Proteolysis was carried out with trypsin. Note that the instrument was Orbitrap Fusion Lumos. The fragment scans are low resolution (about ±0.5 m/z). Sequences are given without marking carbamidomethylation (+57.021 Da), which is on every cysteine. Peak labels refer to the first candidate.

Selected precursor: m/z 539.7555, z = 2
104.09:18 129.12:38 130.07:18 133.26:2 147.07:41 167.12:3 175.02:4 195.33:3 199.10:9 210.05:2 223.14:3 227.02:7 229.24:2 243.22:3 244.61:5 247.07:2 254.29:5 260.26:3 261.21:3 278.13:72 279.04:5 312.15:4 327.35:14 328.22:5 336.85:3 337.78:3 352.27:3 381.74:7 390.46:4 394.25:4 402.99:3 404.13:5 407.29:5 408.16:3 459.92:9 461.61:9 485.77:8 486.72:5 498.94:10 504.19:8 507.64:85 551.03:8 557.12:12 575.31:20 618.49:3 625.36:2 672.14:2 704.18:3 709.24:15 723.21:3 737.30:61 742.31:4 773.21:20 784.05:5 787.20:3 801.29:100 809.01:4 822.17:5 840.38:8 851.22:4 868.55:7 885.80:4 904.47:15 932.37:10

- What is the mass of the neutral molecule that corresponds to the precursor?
  Multiplying (m/z − 1.00728) by 2 gives a neutral mass of 1077.496 Da.

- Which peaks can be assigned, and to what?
  104.09 imm(M); 129.12 a1; 147.07 y1; 278.13 y2; 407.29 y3; 461.61 y8 2+; 504.19 y4; 557.12 b5-H2O; 575.31 b5; 801.29 b7; 904.47 a8 or y8-H2O; 932.37 b8

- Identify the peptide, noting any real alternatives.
  RPM[+15.9949]SSPEMK - firm

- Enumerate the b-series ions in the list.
  b5, b7 and b8.

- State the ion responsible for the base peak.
  m/z 801.29, ion b7, the first 7 residues (RPMSSPE), charge 1+.

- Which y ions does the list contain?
  y1, y2, y3, y4 and y8.

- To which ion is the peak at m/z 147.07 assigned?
  Ion y1 is the peak at m/z 147.07: the last residue (K), charge 1+.